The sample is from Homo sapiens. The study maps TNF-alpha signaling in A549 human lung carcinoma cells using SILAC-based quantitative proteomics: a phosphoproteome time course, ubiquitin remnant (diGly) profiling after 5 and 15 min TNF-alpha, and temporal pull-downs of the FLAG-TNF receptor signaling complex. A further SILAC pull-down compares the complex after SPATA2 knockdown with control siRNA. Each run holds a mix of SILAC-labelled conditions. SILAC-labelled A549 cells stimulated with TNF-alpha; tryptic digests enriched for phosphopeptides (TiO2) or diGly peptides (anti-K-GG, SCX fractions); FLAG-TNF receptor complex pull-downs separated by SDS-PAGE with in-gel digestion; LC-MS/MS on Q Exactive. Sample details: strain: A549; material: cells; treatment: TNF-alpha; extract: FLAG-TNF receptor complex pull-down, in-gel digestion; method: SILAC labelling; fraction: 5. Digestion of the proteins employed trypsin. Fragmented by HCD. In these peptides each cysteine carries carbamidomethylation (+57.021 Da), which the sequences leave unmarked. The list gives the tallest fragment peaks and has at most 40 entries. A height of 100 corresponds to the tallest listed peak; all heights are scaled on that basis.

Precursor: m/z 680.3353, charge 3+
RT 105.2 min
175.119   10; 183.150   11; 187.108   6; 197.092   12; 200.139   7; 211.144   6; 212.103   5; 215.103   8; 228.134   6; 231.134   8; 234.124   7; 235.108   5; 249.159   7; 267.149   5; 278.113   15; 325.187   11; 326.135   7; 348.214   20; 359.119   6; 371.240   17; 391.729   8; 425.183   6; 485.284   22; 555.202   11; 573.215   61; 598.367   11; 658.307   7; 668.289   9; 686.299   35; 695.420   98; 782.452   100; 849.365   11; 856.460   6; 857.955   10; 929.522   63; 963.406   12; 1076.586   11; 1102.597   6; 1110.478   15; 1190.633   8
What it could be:
  [Acetyl]-ATENDIYNFFSPLNPVR - almost certain
Mods: acetylation on the N-terminus
Chemical formula: C93H135N23O29
Explained intensity: 93%
Backbone bonds with an ion: 12 of 16
Residues the ladder does not order: A1-T2, E3-D5, P15-V16
Fragment matches: 175.12 (y1), 183.15 (int(PL-28)), 187.11 (a2), 197.09 (b2-18), 200.14 (int(LN-28)), 211.14 (int(PL)), 212.10 (int(NP)), 215.10 (b2), 228.13 (int(LN)), 235.11 (int(FS)), 278.11 (int(YN)), 325.19 (int(PLN)), 326.14 (b3-18), 348.21 (y6(2+)), 359.12 (int(END)), 371.24 (y3), 391.73 (y7(2+)), 425.18 (int(YNF)), 485.28 (y4), 555.20 (b5-18), 573.22 (b5), 598.37 (y5), 658.31 (a6), 668.29 (b6-18), 686.30 (b6), 695.42 (y6), 782.45 (y7), 849.37 (b7), 929.52 (y8), 963.41 (b8), 1076.59 (y9), 1110.48 (b9), 1190.63 (y10)